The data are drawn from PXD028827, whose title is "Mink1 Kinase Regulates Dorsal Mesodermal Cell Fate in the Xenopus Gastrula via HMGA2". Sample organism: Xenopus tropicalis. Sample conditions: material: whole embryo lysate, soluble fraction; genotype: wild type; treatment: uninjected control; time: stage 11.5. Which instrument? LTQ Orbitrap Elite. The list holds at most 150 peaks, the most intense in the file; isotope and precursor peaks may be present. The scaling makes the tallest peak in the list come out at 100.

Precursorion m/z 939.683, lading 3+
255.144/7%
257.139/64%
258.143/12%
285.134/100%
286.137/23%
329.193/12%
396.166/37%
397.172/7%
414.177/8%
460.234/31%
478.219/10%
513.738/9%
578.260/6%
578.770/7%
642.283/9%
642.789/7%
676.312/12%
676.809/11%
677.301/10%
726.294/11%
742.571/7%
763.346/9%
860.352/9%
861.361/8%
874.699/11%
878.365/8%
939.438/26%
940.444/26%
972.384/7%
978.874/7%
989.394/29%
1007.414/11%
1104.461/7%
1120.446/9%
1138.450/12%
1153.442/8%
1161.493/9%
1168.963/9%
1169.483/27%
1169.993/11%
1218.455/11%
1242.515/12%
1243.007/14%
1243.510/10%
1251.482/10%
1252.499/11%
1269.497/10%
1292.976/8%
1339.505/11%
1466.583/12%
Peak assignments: y3 +GPR 329.19, y4 +M 460.23, y6 +SE 676.31, y7 +S 763.35, y8 +D 878.37, y9 +E 1007.41, y10 +M 1138.45, y11 +M 1269.50, b2 +HF 285.13, b3 +E 414.18, y2-NH3 255.14, y8-H2O 860.35, y9-H2O 989.39, y10-H2O 1120.45, y11-H2O 1251.48, y14-H3PO4 1466.58, y22-H3PO4(2+) 1153.44, b3-H2O 396.17, b9-H3PO4(2+) 478.22, b10-H3PO4(2+) 513.74, b11-H3PO4(2+) 578.26, b13-H3PO4(2+) 642.28, b18-H3PO4(2+) 978.87, a2 257.14, a2 M+1 258.14, b2 M+1 286.14, b3-H2O M+1 397.17, b11-H3PO4(2+) M+1 578.77, b13-H3PO4(2+) M+1 642.79, y8-H2O M+1 861.36, y11-H2O M+1 1252.50
Proposed peptide: HFESTGRAS(+79.97)AEGAS(+79.97)MMEDSSEMGPR, 0.45; or HFES(+79.97)TGRASAEGAS(+79.97)MMEDSSEMGPR, 0.40; or HFEST(+79.97)GRASAEGAS(+79.97)MMEDSSEMGPR, 0.15
Measured neutral mass: 2816.027 Da